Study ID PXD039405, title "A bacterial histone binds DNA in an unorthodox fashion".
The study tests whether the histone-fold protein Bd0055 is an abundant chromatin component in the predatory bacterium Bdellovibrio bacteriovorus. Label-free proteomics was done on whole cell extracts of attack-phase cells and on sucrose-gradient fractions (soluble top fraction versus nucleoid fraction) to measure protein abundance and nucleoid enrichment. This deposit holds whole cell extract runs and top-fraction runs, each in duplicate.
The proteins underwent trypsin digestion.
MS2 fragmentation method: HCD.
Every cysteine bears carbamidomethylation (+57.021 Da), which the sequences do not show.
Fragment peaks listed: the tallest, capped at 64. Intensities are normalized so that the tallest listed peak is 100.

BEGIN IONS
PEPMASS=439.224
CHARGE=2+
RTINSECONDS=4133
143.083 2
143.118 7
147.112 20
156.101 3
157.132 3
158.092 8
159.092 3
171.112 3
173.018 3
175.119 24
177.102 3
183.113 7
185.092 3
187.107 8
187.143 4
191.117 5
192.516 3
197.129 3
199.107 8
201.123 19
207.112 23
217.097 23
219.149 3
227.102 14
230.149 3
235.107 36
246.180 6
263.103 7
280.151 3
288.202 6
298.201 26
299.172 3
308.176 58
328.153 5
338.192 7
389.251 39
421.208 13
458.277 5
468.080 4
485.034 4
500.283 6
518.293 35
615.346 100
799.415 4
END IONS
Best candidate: FDPETIR
Est. probability: 99%
Other possibilities: none in contention
Modifications: none
Theoretical neutral mass: 876.4341 Da
Backbone bonds with an ion: 5 of 6
Neutral mass: 876.433 Da
Order taken from the database: F1-D2
What each peak is:
- 158.092: y1-NH3
- 175.119: y1
- 199.107: int. PE-CO
- 227.102: int. PE
- 235.107: a2
- 263.103: b2
- 288.202: y2
- 299.172: y5-H2O++
- 308.176: y5++
- 328.153: int. PET
- 389.251: y3
- 500.283: y4-H2O
- 518.293: y4
- 615.346: y5